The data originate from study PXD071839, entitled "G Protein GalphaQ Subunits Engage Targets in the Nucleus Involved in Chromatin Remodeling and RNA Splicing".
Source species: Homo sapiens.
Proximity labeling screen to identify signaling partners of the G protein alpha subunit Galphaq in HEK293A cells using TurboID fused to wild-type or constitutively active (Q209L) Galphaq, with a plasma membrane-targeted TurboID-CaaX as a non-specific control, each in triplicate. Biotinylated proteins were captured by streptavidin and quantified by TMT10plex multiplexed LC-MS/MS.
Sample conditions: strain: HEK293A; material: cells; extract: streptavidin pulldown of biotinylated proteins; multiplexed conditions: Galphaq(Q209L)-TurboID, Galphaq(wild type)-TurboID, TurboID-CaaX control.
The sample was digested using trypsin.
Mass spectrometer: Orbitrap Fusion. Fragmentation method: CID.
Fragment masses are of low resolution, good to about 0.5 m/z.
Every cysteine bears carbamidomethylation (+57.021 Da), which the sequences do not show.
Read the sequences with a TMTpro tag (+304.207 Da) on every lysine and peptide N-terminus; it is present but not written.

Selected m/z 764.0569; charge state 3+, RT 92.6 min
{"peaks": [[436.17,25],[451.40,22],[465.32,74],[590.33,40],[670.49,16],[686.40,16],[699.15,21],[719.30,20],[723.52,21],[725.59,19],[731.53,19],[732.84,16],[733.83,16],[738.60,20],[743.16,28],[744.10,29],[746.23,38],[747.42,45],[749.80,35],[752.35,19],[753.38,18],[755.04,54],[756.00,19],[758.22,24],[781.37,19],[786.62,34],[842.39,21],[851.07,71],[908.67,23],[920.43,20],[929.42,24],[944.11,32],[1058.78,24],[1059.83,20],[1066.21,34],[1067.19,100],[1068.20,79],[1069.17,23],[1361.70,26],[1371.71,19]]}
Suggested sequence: VADEGSGPTAGDMAGLERPR (prob. 90%)
Mods: only the fixed ones | Monoisotopic mass: 2289.1344 Da | Error: +6.3 ppm | Intensity explained: 35% | Bond coverage: 8 of 19 | Protein: Uncharacterized protein KIAA1671 (KIAA1671, Q9BY89) | Residues: 301-320 | Species: Homo sapiens | Measured neutral mass: 2289.149 Da | Order not fixed by the main ion series: G5-G7, P8-D12, M13-G15, L16-P19
Peak identities: 465.32 (y8^2), 590.33 (b3), 670.49 (y5), 719.30 (b4), 781.37 (y7-17), 786.62 (y16^2), 851.07 (y17^2), 908.67 (y18^2), 920.43 (b7), 929.42 (y8), 944.11 (y19^2), 1058.78 (b19^2), 1361.70 (b12)